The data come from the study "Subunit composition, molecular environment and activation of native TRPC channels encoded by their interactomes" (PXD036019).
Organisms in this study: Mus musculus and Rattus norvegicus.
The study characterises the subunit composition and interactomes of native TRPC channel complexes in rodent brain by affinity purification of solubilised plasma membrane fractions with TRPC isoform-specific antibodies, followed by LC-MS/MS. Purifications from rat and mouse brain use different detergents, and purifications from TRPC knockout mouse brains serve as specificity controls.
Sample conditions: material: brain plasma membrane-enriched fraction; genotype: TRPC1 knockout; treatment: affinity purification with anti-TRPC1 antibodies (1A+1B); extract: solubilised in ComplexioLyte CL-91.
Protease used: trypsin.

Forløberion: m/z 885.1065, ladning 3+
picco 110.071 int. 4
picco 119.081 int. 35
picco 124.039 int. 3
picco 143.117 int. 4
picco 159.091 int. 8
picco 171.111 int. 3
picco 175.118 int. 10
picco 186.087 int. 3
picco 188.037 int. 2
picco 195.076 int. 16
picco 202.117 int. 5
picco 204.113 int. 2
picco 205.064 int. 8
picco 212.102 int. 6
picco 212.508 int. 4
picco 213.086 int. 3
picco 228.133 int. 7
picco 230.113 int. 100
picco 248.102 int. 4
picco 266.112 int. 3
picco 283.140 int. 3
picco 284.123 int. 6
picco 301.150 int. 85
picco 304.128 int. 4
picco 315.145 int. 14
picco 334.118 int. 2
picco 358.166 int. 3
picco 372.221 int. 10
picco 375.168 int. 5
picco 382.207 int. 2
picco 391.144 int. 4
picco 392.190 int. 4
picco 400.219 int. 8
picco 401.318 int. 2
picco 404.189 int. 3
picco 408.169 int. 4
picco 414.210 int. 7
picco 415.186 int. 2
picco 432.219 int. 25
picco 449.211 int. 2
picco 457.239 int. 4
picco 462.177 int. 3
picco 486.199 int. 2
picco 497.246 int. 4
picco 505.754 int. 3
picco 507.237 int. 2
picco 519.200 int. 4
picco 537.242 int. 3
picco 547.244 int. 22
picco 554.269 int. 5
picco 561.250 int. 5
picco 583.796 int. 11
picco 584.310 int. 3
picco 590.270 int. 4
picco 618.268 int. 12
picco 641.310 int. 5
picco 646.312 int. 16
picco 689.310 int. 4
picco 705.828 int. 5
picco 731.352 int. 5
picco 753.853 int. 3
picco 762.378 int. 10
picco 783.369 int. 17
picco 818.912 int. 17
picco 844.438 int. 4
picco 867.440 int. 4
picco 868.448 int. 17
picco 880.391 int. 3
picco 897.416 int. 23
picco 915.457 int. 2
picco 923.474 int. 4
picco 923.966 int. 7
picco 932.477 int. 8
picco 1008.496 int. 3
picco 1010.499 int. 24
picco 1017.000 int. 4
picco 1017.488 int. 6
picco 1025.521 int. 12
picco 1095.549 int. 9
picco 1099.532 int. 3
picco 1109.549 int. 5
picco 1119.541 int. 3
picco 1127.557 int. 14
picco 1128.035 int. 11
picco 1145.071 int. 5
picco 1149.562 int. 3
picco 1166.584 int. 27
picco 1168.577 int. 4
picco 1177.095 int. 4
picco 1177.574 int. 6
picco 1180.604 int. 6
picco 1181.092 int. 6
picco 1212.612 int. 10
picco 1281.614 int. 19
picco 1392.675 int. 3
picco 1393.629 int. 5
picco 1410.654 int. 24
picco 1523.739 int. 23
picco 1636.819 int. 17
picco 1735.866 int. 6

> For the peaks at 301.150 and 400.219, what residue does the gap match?
Between the peaks lies a gap of 99.069, matching valine (V), for which the residue mass is 99.068.

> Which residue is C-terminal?
The residue is arginine (R).

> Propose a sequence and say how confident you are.
TQAVGM(ox)WQVLLEDGVLNHVDQER, probability 99%

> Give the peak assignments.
[(175.118, "y1 +R"), (432.219, "y3 +QE"), (547.244, "y4 +D"), (646.312, "y5 +V"), (783.369, "y6 +H"), (392.190, "y6++"), (897.416, "y7 +N"), (449.211, "y7++"), (1010.499, "y8 +L"), (505.754, "y8++"), (1166.584, "y10 +GV"), (583.796, "y10++"), (1281.614, "y11 +D"), (641.310, "y11++"), (1410.654, "y12 +E"), (705.828, "y12++"), (1523.739, "y13 +L"), (762.378, "y13++"), (1636.819, "y14 +L"), (818.912, "y14++"), (868.448, "y15++ +V"), (932.477, "y16++ +Q"), (1025.521, "y17++ +W"), (1127.557, "y19++ +GM(ox)"), (230.113, "b2 +TQ"), (301.150, "b3 +A"), (400.219, "b4 +V"), (457.239, "b5 +G"), (1017.488, "b9"), (414.210, "y3-H2O"), (315.145, "y5-NH3++"), (880.391, "y7-NH3"), (1149.562, "y10-NH3"), (1393.629, "y12-NH3"), (753.853, "y13-NH3++"), (923.474, "y16-H2O++"), (923.966, "y16-NH3++"), (1017.000, "y17-NH3++"), (1095.549, "y19-CH4SO++"), (1168.577, "y20-NH3++"), (212.102, "b2-H2O"), (213.086, "b2-NH3"), (283.140, "b3-H2O"), (284.123, "b3-NH3"), (382.207, "b4-H2O"), (202.117, "a2"), (372.221, "a4"), (143.117, "int. AV-CO"), (171.111, "int. AV"), (205.064, "int. GM(ox)"), (228.133, "int. QV"), (304.128, "int. VGM(ox)"), (334.118, "int. M(ox)W"), (358.166, "int. LED"), (375.168, "int. AVGM(ox)"), (391.144, "int. GM(ox)W"), (415.186, "int. LEDG"), (462.177, "int. M(ox)WQ"), (519.200, "int. GM(ox)WQ"), (561.250, "int. M(ox)WQV"), (110.071, "Imm-H"), (159.091, "Imm-W")]

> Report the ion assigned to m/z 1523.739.
The peak at m/z 1523.739 belongs to y13, i.e. the last 13 residues (LEDGVLNHVDQER), charge 1+.

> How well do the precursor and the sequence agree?
The m/z calculates to 885.1061, so the error is +0.4 ppm.

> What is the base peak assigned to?
m/z 230.113 is assigned as b2, that is, the first 2 residues (TQ), charge 1+.

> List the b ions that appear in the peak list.
b2, b3, b4, b5 and b9.